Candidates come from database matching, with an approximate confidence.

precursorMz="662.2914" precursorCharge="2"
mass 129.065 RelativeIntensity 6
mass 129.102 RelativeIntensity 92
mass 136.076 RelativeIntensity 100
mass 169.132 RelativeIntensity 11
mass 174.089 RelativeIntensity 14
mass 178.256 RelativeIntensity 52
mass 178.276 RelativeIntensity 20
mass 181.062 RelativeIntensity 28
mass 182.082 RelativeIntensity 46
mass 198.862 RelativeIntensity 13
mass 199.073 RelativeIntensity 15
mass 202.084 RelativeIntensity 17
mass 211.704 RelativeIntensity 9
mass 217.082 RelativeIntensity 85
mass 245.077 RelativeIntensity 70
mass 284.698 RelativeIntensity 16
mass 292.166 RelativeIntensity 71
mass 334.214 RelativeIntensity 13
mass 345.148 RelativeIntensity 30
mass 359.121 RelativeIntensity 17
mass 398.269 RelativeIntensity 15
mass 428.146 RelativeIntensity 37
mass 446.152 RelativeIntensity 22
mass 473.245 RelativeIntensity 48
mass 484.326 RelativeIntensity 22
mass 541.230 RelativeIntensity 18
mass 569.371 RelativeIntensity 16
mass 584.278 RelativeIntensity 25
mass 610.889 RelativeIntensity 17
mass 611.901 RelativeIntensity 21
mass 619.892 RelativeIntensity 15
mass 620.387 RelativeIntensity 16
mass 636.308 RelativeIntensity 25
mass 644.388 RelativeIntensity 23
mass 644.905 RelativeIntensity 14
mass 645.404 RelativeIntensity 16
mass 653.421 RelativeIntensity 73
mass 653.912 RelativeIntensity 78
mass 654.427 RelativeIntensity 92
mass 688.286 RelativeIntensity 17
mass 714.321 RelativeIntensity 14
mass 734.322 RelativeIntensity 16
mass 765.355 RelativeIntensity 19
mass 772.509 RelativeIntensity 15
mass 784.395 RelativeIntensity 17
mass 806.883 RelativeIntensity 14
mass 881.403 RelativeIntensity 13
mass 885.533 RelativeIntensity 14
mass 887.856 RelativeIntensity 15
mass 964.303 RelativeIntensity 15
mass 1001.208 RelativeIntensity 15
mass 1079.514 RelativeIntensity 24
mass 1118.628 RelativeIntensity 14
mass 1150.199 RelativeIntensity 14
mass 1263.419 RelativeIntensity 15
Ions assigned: y1 = 182.08, y2 = 345.15, y3 = 473.25, y4 = 636.31, y5 = 765.36, y8 = 1079.51, b2 = 245.08, b3 = 359.12, b4 = 446.15, b6 = 688.29, b4-H2O = 428.15, b5-H2O = 541.23, a2 = 217.08, internal-EYKY = 584.28, immonium Y = 136.08
Call: DENSLEYKYY
Confidence in the match: 99%
Molecular formula: C60H82N12O22 | Theoretical neutral mass: 1322.5667 Da | Precursor mass error: +1.2 ppm | Matched intensity: 37% | Bonds covered: 8 of 9 | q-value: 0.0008 | From protein: SURP and G-patch domain-containing protein 2 (SUGP2, Q8IX01) | Protein positions: 621-630 | Species: Homo sapiens | Measured neutral mass: 1322.568 Da

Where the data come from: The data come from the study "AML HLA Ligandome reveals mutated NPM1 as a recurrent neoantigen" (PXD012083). Source species: Homo sapiens. Experimental condition: clinical group: acute myeloid leukemia; extract: HLA-bound peptides (immunoprecipitation). No protease step here; the peptides were measured undigested. Spectra were acquired by HCD fragmentation.